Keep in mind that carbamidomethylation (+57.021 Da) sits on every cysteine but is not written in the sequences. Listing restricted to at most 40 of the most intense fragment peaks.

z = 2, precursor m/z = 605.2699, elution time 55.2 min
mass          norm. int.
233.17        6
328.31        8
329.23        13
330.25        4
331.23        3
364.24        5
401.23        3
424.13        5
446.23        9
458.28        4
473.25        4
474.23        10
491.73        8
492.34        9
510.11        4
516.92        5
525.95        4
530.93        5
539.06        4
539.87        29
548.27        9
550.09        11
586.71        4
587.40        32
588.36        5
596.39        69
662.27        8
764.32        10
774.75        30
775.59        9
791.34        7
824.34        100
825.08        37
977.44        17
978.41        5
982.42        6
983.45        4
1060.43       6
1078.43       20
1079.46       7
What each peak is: 233.17 y2, 548.27 y5, 764.32 y7, 446.23 b5, 662.27 b7, 791.34 b8, 977.44 b10, 1078.43 b11, 401.23 y4-H2O, 1060.43 b11-H2O, 596.39 parent-H2O++, 978.41 b10 M+1, 1079.46 b11 M+1
Ranking:
1. LSGGMSEEDATL | good
PTMs: none | Chemical formula: C48H80N12O22S | Share of listed intensity explained: 33% | Cleavages seen: 5 of 11 | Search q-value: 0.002

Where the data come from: The sample analysed here came from Homo sapiens. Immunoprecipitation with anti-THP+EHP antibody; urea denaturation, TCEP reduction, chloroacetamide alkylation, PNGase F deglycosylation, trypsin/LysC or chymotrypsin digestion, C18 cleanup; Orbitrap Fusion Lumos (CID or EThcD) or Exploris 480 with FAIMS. The sample: method: Orbitrap Fusion Lumos, chymotrypsin digest, CID. Enzyme used for proteolysis: chymotrypsin. The fragmentation method was CID. Low-resolution MS/MS; allow 0.5 m/z on fragment masses.